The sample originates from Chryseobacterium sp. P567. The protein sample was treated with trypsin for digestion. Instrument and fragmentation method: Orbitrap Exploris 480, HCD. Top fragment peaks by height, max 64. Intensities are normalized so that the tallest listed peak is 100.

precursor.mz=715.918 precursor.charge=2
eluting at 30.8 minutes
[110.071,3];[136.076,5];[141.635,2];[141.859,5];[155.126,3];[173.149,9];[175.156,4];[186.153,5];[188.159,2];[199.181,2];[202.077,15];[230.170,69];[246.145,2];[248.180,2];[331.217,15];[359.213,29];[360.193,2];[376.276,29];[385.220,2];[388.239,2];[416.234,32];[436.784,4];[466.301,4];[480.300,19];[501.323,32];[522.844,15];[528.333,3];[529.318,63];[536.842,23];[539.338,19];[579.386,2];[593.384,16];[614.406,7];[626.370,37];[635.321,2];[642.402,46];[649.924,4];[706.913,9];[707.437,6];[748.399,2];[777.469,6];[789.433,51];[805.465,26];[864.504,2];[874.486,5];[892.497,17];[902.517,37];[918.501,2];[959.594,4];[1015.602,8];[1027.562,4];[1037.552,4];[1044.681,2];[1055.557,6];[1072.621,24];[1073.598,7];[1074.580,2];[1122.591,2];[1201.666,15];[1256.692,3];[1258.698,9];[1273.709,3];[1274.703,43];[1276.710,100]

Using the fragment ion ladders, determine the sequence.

For the precursor at m/z 715.918 in charge state 2+, the neutral mass is 1429.821 Da.

Starting from water plus a proton (19.018), the y series reads from the C-terminus:
y1 376.276: +357.258 = K(+229.16)
y2 539.338: +163.062 = Y
y3 626.370: +87.032 = S
y4 789.433: +163.063 = Y
y5 902.517: +113.084 = L/I
y6 1015.602: +113.085 = L/I
y7 1072.621: +57.019 = G
What is left from the last y ion to MH+: 358.21 = E with the terminal +229.16

b series, reading in from the N-terminus, initial value a proton (1.007):
b1 359.213: +358.206 = E with the terminal +229.16
b2 416.234: +57.021 = G
b3 529.318: +113.084 = L/I
b4 642.402: +113.084 = L/I
b5 805.465: +163.063 = Y
b6 892.497: +87.032 = S
b7 1055.557: +163.060 = Y
MH+ less water exceeds the last b ion by 357.26, corresponding to K(+229.16)

With a calculated mass of 1429.822 Da, (tmt)-EGIIYSYK(tmt) is the matched peptide. Note that the steps do not separate L from I.

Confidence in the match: 99%
Assignments: [(230.170, "whole tag"), (529.318, "b3"), (789.433, "y4"), (642.402, "b4"), (902.517, "y5"), (626.370, "y3"), (416.234, "b2"), (501.323, "a3"), (376.276, "y1"), (359.213, "b1"), (805.465, "b5"), (1072.621, "y7"), (539.338, "y2"), (892.497, "b6"), (331.217, "a1"), (706.913, "precursor-H2O++"), (1015.602, "y6"), (614.406, "a4"), (777.469, "a5"), (1055.557, "b7"), (136.076, "Imm-Y"), (874.486, "b6-H2O"), (1037.552, "b7-H2O"), (1027.562, "a7"), (388.239, "a2"), (864.504, "a6")]